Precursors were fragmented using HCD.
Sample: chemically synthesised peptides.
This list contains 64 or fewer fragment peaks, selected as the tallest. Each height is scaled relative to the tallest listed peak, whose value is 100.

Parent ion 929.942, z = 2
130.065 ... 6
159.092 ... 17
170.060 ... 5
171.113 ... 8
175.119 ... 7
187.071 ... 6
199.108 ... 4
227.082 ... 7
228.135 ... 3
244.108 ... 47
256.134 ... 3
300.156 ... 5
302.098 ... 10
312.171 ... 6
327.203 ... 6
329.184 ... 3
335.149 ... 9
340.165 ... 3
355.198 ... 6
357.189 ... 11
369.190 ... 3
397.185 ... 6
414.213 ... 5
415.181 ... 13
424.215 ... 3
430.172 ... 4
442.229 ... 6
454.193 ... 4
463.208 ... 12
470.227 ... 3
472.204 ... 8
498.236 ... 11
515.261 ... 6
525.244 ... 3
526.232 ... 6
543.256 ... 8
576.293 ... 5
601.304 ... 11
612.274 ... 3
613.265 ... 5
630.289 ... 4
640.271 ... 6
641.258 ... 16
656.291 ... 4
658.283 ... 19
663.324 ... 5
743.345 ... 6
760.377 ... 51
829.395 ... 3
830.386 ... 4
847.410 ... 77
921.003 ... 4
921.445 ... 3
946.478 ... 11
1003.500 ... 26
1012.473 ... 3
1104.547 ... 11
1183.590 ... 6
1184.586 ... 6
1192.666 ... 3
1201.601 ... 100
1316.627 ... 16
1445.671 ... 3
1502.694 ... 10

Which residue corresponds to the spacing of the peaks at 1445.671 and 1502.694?
For a gap of 57.023, the match is glycine (G), with residue mass 57.021.

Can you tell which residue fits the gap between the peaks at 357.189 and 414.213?
Spacing 57.024 -> glycine (G), residue mass 57.021.

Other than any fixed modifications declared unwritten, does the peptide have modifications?
Yes, record carbamidomethylation on C16.

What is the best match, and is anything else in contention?
WGLGEDPTGVSPSLQC[Carbamidomethyl]R
Estimated confidence: 99%

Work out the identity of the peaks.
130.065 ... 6 unassigned
159.092 ... 17 Imm-W
170.060 ... 5 unassigned
171.113 ... 8 internal GL
175.119 ... 7 y1
187.071 ... 6 internal GE
199.108 ... 4 internal PT
227.082 ... 7 unassigned
228.135 ... 3 internal GLG
244.108 ... 47 b2
256.134 ... 3 unassigned
300.156 ... 5 internal LGE
302.098 ... 10 internal GED
312.171 ... 6 unassigned
327.203 ... 6 unassigned
329.184 ... 3 internal SLQ
335.149 ... 9 y2
340.165 ... 3 unassigned
355.198 ... 6 internal PTGV
357.189 ... 11 b3
369.190 ... 3 unassigned
397.185 ... 6 unassigned
414.213 ... 5 b4
415.181 ... 13 internal LGED
424.215 ... 3 unassigned
430.172 ... 4 unassigned
442.229 ... 6 internal PTGVS
454.193 ... 4 unassigned
463.208 ... 12 y3
470.227 ... 3 unassigned
472.204 ... 8 unassigned
498.236 ... 11 unassigned
515.261 ... 6 a5
525.244 ... 3 b5-H2O
526.232 ... 6 unassigned
543.256 ... 8 b5
576.293 ... 5 y4
601.304 ... 11 y11 2+
612.274 ... 3 unassigned
613.265 ... 5 unassigned
630.289 ... 4 a6
640.271 ... 6 b6-H2O
641.258 ... 16 unassigned
656.291 ... 4 unassigned
658.283 ... 19 b6
663.324 ... 5 y5
743.345 ... 6 y6-NH3
760.377 ... 51 y6
829.395 ... 3 y7-H2O
830.386 ... 4 y7-NH3
847.410 ... 77 y7
921.003 ... 4 unassigned
921.445 ... 3 unassigned
946.478 ... 11 y8
1003.500 ... 26 y9
1012.473 ... 3 b10
1104.547 ... 11 y10
1183.590 ... 6 y11-H2O
1184.586 ... 6 y11-H2O 13C
1192.666 ... 3 unassigned
1201.601 ... 100 y11
1316.627 ... 16 y12
1445.671 ... 3 y13
1502.694 ... 10 y14

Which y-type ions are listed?
y1, y2, y3, y4, y5, y6, y7, y8, y9, y10, y11, y12, y13 and y14.

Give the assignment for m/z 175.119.
That peak, m/z 175.119, is y1: the last residue (R), charge 1+.

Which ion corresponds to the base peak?
The ion observed at m/z 1201.601 is y11. It represents the last 11 residues (PTGVSPSLQCR), charge 1+.